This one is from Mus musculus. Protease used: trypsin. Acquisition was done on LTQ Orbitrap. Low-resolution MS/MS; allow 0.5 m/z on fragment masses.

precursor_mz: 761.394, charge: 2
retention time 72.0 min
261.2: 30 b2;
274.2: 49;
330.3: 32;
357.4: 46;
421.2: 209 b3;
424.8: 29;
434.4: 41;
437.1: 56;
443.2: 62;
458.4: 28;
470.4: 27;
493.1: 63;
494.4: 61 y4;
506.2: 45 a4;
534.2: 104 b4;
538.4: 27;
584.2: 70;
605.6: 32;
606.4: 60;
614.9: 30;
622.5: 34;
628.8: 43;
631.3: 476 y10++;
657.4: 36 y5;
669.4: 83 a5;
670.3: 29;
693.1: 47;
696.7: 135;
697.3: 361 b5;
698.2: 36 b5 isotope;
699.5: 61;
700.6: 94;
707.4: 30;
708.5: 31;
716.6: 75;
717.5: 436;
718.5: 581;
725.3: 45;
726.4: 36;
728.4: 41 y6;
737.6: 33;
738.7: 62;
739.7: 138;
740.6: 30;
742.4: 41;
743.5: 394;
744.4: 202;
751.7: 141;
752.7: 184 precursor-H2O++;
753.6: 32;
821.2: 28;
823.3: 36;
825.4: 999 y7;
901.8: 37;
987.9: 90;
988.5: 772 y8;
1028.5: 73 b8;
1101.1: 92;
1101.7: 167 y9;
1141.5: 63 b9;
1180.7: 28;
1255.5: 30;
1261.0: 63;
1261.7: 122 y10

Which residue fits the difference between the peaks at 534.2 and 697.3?
The residue mass of tyrosine (Y) is 163.1, which matches the gap of 163.1.

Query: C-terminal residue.
The residue is lysine (K).

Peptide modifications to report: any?
Yes, it carries carbamidomethylation on C3 and a heavy SILAC label on K12.

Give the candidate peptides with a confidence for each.
FIC(cam)IYPAYLNNK(+6)
Certainty: firm, 99%

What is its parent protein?
Signal recognition particle 19 kDa protein (Srp19, Q9D104), residues 15 to 26.